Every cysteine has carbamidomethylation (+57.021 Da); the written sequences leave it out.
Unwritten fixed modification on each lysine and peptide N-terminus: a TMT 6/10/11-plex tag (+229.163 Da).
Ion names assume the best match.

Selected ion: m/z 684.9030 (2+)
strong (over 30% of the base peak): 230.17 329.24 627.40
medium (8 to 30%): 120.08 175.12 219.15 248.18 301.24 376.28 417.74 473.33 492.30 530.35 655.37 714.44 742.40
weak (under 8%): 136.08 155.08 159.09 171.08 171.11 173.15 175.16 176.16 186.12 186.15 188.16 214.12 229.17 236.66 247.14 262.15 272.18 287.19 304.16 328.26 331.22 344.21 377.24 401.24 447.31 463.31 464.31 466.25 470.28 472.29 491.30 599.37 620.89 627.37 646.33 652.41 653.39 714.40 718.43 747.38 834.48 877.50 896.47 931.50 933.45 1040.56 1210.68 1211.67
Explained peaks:
| m/z | ion |
|---|---|
| 230.17 | cleaved tag |
| 627.40 | y4 |
| 329.24 | b1 |
| 473.33 | y2 |
| 301.24 | a1 |
| 376.28 | y1 |
| 492.30 | b2 |
| 655.37 | b3 |
| 742.40 | b4 |
| 714.44 | y5 |
| 530.35 | y3 |
| 1040.56 | y7 |
| 464.31 | a2 |
| 877.50 | y6 |
| 627.37 | a3 |
| 136.08 | immonium Y |
| 714.40 | a4 |
| 896.47 | b6 |
| 155.08 | int(PG) |
ID: VYYSPGPK
Conf.: 0.99
PTMs: only the fixed ones; Chemical formula: C60[13C]8H103N11[15N]2O16; Error: +4.4 ppm; Matched intensity: 63%; Measured neutral mass: 1367.791 Da

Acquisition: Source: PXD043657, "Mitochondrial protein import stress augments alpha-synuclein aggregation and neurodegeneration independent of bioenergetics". The sample comes from Mus musculus. Conditions of this sample: material: spinal cord, Triton X-100 insoluble fraction; extract: 0.5% Triton X-100 insoluble fraction. For digestion, trypsin was used. Analysis was carried out on Orbitrap Fusion Lumos.